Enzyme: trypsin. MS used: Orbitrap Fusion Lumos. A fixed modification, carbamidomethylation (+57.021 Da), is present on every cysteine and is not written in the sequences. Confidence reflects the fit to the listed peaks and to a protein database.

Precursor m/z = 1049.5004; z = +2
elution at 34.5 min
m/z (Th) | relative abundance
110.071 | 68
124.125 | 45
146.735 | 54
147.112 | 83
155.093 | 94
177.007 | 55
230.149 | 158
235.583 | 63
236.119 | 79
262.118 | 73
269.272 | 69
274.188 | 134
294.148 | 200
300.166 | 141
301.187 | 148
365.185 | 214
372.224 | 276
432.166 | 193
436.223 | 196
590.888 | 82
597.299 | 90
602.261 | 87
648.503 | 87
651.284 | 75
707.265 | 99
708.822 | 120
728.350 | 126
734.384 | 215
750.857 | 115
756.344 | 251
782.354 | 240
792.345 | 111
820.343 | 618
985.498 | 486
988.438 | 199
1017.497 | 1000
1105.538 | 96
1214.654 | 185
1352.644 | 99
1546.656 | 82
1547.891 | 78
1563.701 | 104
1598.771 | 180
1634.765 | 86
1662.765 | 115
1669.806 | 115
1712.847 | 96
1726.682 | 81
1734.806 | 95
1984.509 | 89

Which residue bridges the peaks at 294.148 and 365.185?
Observed 71.037, residue mass 71.037, matched to alanine (A).

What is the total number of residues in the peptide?
It has 19 residues.

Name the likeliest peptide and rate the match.
RCDM[+15.9949]QLPAGTGVNFVAAM[+15.9949]K (99%)

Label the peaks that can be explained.
y(1)	147.112
y(2)-64	230.149
y(2)	294.148
y(3)-64	301.187
y(3)	365.185
y(4)-64	372.224
b(3)	432.166
y(4)	436.223
b(11)^2	602.261
b(5)	707.265
b(13)^2	708.822
b(6)-64	756.344
b(14)^2	782.354
a(6)	792.345
b(6)	820.343
b(8)	988.438
parent-64^2	1017.497
y(13)-64	1214.654
b(13)-64	1352.644
b(14)	1563.701
b(15)-64	1598.771
a(15)	1634.765
b(15)	1662.765
b(16)-64	1669.806

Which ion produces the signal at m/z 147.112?
At m/z 147.112: y(1), corresponding to the last residue (K), charge 1+.

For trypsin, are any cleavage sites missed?
Missed after R1; count 1.